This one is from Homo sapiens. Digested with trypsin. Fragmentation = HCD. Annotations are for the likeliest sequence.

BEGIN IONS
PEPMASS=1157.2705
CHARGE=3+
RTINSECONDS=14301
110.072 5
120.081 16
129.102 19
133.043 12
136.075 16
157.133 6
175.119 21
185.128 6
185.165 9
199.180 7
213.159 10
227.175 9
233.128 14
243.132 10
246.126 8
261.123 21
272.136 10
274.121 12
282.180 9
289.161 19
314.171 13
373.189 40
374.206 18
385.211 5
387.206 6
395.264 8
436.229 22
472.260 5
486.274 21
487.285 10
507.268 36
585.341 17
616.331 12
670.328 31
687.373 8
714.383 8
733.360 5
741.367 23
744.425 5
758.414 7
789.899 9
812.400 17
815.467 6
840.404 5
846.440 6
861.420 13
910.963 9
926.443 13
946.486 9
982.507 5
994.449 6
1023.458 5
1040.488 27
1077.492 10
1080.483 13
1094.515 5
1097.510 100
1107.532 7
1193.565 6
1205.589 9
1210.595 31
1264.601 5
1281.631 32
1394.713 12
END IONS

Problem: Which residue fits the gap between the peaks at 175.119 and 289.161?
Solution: The two peaks differ by 114.042; this matches asparagine (N), residue mass 114.043.

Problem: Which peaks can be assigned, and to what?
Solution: 1097.51 y10+; 373.19 b3+; 507.27 y4+; 1281.63 y12+; 1210.60 y11+; 670.33 y5+; 1040.49 y9+; 741.37 y6+; 436.23 y3+; 486.27 b4+; 175.12 y1+; 261.12 internal PY; 289.16 y2+; 374.21 internal PYI; 812.40 y7+; 585.34 b5+; 120.08 F immonium; 136.08 Y immonium; 233.13 internal PY-CO; 314.17 internal LEA; 926.44 y8+; 1080.48 y10-NH3+; 861.42 b7+; 616.33 internal PYILE; 1394.71 y13+; 133.04 C(cam) immonium; 274.12 internal LC(+57.02); 243.13 internal LE; 272.14 y2-NH3+; 213.16 b2+; 1077.49 b9+; 227.18 internal IL; 946.49 b16++; 789.90 b13++; 185.17 a2+; 910.96 b15++; 1205.59 b10+; 714.38 b6+; 687.37 internal PYILEA; 246.13 internal LC(+57.02)-CO; 199.18 internal IL-CO; 846.44 b14++; 1193.57 y11-NH3+; 157.13 internal AL-CO; 387.21 internal LC(+57.02)L; 185.13 internal AL; 1023.46 y9-NH3+; 1264.60 y12-NH3+; 733.36 b12++

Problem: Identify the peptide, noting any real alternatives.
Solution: VLC(+57.02)LVEM(+15.99)SEKPYILEAALIALGNNAAYAFNR (prob. 0.99)

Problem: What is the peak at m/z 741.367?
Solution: It is y6+ at m/z 741.367: the last 6 residues (AYAFNR), charge 1+.